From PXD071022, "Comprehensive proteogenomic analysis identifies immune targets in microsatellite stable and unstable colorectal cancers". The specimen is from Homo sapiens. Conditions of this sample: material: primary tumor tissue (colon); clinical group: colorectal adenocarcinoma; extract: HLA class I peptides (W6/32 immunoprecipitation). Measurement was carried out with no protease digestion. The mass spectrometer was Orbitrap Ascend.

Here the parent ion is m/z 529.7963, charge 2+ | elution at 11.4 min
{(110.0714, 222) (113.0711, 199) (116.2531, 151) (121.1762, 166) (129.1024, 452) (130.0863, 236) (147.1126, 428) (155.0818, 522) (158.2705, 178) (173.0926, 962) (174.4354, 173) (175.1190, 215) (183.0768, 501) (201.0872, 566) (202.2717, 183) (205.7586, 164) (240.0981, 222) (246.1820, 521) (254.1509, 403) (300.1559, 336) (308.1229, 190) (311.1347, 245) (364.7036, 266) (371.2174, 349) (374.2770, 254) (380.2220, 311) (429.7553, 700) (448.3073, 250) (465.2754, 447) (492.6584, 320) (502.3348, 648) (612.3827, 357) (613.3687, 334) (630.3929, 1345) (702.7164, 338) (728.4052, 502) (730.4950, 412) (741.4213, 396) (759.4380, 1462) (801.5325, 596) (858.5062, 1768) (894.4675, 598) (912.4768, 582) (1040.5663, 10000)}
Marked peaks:
147.1126	y1+ +K
246.1820	y2+ +V
374.2770	y3+ +K
502.3348	y4+ +Q
630.3929	y5+ +Q
759.4380	y6+ +E
380.2220	y6++
858.5062	y7+ +V
429.7553	y7++
465.2754	y8++ +A
201.0872	b2+ +EA
300.1559	b3+ +V
912.4768	b8+
129.1024	y1-H2O+
130.0863	y1-NH3+
613.3687	y5-NH3+
741.4213	y6-H2O+
371.2174	y6-H2O++
183.0768	b2-H2O+
894.4675	b8-H2O+
173.0926	a2+
ID: EAVEQQKVK
Reliability: 99%
Formula: C45H79N13O16 | Theoretical neutral mass: 1057.5768 Da | Bonds covered: 8 of 8 | Observed mass: 1057.578 Da | Residues the ladder does not order: none